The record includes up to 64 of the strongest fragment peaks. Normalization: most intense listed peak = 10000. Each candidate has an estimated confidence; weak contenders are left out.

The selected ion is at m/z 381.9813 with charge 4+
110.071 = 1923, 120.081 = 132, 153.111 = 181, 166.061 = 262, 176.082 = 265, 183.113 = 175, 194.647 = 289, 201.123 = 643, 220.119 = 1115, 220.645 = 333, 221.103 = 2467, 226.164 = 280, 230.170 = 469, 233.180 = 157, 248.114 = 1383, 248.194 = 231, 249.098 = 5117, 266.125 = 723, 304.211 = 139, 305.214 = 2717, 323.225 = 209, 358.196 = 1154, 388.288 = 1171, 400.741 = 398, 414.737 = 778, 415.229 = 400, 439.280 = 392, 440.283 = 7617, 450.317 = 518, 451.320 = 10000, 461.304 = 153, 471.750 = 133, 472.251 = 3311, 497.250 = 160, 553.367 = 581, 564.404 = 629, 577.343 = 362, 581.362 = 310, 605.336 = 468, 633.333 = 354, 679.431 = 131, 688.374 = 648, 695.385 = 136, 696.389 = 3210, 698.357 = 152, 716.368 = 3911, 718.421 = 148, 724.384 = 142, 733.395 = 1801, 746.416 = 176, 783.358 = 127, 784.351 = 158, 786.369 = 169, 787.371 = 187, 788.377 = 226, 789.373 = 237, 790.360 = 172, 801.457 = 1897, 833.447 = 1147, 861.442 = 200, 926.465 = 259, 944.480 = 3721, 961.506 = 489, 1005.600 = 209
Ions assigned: 451.320 is y1, 716.368 is b3-NH3, 944.480 is b5-NH3, 472.251 is b5-H2O^2, 305.214 is tag ion, 110.071 is imm H, 733.395 is b3, 358.196 is b3-H2O^2, 414.737 is b4-H2O^2, 564.404 is y2, 961.506 is b5, 415.229 is b4-NH3^2, 226.164 is y1^2, 679.431 is y3
Peptide: [TMTpro]-QHYIDLK[TMTpro] [90%]
Molecular formula: C58[13C]14H115N13[15N]4O18
Error: +0.3 ppm
Bond coverage: 4 of 6
From protein: Nucleoside diphosphate kinase B (Nme2, P19804)
Position in protein: 50-56
Taxon: Rattus norvegicus
Measured neutral mass: 1523.896 Da

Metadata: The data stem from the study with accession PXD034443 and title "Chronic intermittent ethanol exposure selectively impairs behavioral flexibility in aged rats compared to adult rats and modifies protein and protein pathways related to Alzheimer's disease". The specimen is from Rattus norvegicus. Recorded for this sample: material: hippocampus; time: young adult (8 weeks old at start); tmt mix: ethanol gavage and water gavage rats; fraction: 9. Protease used: trypsin. Data acquired on Q Exactive HF.